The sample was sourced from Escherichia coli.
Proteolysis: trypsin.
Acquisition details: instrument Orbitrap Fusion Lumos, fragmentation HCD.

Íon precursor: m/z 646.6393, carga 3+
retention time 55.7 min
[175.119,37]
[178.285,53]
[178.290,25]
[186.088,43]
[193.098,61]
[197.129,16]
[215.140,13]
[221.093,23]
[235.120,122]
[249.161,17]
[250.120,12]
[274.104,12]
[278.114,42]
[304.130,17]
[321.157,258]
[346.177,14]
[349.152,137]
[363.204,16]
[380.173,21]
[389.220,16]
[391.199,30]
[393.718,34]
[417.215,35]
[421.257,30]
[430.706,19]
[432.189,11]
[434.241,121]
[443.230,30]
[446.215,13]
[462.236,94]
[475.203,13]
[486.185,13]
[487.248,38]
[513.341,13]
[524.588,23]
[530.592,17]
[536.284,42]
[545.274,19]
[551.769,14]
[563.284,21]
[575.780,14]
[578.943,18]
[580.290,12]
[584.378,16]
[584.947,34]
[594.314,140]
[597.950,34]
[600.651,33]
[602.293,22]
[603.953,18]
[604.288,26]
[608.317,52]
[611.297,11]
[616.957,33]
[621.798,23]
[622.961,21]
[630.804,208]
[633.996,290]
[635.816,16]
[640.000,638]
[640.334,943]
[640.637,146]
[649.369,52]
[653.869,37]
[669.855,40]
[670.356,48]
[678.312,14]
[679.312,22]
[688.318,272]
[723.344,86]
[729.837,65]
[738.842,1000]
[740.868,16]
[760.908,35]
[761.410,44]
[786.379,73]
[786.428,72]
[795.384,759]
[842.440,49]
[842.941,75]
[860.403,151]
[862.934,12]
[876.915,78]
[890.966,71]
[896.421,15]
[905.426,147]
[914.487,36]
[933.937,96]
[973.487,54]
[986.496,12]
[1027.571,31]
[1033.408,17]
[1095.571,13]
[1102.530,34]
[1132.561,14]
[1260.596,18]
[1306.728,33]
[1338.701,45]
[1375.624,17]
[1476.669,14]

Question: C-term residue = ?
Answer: The residue is arginine (R).

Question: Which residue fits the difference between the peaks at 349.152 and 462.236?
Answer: Subtraction gives 113.084, which matches the residue mass of leucine or isoleucine (L/I) (113.084).

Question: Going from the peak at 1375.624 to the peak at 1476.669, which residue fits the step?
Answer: It works out to 101.045, which fits threonine (T) (residue mass 101.048).

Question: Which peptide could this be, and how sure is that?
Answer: AGGYLTDGTELHDTNFAR
Reliability: very strong
Next best: none

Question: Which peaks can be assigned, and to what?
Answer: 175.12: y1 | 186.09: b3 | 193.10: internal GY-CO | 197.13: internal LT-H2O | 215.14: internal LT | 221.09: internal GY | 274.10: internal TDG | 278.11: internal GGY | 321.16: a4 | 349.15: b4 | 391.20: internal GGYL | 430.71: y7++ | 434.24: a5 | 462.24: b5 | 487.25: y8++ | 545.27: b6-H2O | 551.77: y9++ | 563.28: b6 | 584.95: y15+++ | 602.29: y10++ | 603.95: y16+++ | 604.29: y16+++ 13C | 608.32: y5 | 621.80: y11-H2O++ | 622.96: y17+++ | 630.80: y11++ | 640.64: precursor-H2O+++ | 678.31: b7 | 679.31: y12-H2O++ | 688.32: y12++ | 723.34: y6 | 729.84: y13-H2O++ | 738.84: y13++ | 786.38: y14-H2O++ | 795.38: y14++ | 860.40: y7 | 876.92: y15++ | 896.42: y16-H2O++ | 905.43: y16++ | 933.94: y17++ | 973.49: y8 | 1102.53: y9 | 1260.60: y11 | 1375.62: y12 | 1476.67: y13